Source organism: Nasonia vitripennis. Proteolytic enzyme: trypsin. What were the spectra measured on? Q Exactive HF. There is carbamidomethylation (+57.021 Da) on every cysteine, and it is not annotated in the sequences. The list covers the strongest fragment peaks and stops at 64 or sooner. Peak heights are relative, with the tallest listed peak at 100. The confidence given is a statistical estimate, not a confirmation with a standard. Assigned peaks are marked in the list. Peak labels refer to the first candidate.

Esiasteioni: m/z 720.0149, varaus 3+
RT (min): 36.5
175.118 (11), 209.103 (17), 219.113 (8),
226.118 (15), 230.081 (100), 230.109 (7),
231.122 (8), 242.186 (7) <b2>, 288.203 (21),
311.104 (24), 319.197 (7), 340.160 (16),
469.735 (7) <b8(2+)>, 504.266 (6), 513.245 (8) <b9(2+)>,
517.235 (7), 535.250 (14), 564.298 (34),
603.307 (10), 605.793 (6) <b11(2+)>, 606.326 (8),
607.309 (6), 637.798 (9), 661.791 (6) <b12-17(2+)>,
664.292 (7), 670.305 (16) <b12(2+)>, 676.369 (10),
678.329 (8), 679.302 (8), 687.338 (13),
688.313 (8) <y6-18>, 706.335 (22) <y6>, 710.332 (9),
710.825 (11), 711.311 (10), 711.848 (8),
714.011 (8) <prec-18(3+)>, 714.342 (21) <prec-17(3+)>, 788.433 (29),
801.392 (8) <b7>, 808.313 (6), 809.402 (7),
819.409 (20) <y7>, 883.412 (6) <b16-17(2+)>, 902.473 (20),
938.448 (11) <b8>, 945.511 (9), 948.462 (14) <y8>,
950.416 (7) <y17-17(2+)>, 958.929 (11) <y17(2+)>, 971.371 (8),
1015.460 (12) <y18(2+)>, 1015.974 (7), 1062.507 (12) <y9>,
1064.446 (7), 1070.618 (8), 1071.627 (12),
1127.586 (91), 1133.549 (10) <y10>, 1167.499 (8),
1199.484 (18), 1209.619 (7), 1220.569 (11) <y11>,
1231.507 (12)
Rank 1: KIDDEISHSANEISDQTQK
ID confidence: confident
Modified residues: none
Calculated mass: 2157.0186 Da
Matched intensity: 26%
Neutral mass: 2157.023 Da